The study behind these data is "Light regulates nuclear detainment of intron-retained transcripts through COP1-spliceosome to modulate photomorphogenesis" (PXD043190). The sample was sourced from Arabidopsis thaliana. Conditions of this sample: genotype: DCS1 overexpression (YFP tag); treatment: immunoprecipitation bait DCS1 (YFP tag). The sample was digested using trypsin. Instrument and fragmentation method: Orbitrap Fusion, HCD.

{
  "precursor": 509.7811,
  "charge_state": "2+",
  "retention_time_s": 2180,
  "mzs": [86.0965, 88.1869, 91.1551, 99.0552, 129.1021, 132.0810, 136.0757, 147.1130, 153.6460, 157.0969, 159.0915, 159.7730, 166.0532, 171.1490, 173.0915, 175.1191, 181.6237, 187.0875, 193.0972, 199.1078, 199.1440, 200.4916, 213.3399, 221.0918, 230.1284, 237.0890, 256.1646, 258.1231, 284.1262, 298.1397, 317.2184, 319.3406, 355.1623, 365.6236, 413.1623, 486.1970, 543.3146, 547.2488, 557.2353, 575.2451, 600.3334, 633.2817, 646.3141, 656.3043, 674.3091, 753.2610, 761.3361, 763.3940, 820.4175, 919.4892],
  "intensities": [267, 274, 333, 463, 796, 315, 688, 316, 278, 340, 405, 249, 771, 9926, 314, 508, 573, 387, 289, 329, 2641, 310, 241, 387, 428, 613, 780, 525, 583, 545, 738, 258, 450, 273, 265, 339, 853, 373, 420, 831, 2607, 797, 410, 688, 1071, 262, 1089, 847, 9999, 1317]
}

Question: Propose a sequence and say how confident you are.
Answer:
1. VVGYGPEAVK: 99%

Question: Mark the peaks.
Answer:
820.4175	y8
171.1490	a2
199.1440	b2
600.3334	y6
919.4892	y9
543.3146	y5
763.3940	y7
129.1021	y1-H2O
256.1646	b3
317.2184	y3
136.0757	imm Y
284.1262	internal-GPE
298.1397	internal-PEA
355.1623	internal-GPEA
221.0918	internal-GY
157.0969	internal-VG
147.1130	y1
193.0972	internal-GY-CO

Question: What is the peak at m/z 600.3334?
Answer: m/z 600.3334 corresponds to y6, i.e. the last 6 residues (GPEAVK), charge 1+.

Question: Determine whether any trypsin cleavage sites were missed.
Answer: It has none.

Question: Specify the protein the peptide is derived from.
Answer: Peptidyl-prolyl cis-trans isomerase FKBP13, chloroplastic (FKBP13, Q9SCY2), residues 99 to 108 (shared; other genes: 2).